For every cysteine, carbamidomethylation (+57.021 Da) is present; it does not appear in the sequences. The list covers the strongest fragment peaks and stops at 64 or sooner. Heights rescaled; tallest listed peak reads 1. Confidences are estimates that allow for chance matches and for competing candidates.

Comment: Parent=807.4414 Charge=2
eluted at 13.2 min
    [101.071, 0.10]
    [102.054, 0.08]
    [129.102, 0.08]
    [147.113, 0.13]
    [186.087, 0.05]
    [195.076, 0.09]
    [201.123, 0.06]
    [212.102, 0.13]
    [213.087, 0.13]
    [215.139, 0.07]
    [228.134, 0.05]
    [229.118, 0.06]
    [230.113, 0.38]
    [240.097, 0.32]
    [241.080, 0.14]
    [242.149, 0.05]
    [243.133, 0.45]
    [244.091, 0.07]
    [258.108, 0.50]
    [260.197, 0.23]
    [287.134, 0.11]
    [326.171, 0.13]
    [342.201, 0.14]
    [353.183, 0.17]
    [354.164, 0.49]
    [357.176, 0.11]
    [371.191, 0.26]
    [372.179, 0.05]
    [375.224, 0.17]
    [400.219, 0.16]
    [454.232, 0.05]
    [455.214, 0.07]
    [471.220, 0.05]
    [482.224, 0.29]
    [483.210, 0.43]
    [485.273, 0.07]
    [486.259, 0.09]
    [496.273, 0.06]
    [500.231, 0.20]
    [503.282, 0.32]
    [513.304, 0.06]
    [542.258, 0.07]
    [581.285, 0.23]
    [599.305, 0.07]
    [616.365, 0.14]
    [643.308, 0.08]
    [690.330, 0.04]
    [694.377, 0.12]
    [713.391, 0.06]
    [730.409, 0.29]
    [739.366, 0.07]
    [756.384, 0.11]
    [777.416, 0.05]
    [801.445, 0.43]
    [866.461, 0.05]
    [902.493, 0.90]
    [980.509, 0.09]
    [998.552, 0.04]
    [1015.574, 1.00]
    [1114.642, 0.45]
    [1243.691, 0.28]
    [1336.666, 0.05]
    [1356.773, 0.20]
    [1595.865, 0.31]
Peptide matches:
1. QELEVLTANIQDLK 99%
Elemental formula: C70H120N18O25; Mass error: +0.6 ppm; Explained intensity: 88%; Bonds covered: 12 of 13; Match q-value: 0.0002; Neutral mass: 1612.868 Da; Order taken from the database: Q1-E2
Identified fragments: 101.071 -> a(1), 102.054 -> imm(E), 129.102 -> y(1)-H2O, 147.113 -> y(1), 186.087 -> AN internal, 201.123 -> EV-CO internal, 215.139 -> LT internal, 228.134 -> NI internal, 229.118 -> EV internal, 230.113 -> a(2), 240.097 -> b(2)-H2O, 241.080 -> b(2)-NH3, 242.149 -> IQ internal, 243.133 -> EL internal, 244.091 -> QD internal, 258.108 -> b(2), 260.197 -> y(2), 287.134 -> TAN internal, 342.201 -> LEV internal, 353.183 -> b(3)-H2O, 354.164 -> b(3)-NH3, 357.176 -> IQD internal, 371.191 -> b(3), 372.179 -> ELE internal, 375.224 -> y(3), 400.219 -> LTAN internal, 471.220 -> NIQD internal, 482.224 -> b(4)-H2O, 483.210 -> b(4)-NH3, 485.273 -> y(4)-H2O, 486.259 -> y(4)-NH3, 500.231 -> b(4), 503.282 -> y(4), 581.285 -> b(5)-H2O, 599.305 -> b(5), 616.365 -> y(5), 694.377 -> b(6)-H2O, 713.391 -> y(6)-NH3, 730.409 -> y(6), 801.445 -> y(7), 866.461 -> b(8)-H2O, 902.493 -> y(8), 980.509 -> b(9)-H2O, 998.552 -> y(9)-NH3, 1015.574 -> y(9), 1114.642 -> y(10), 1243.691 -> y(11), 1336.666 -> b(12)-H2O, 1356.773 -> y(12)

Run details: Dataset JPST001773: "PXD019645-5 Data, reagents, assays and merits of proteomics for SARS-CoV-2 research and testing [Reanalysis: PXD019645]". The proteins had been digested by trypsin. For these measurements the instrument was Orbitrap Fusion Lumos.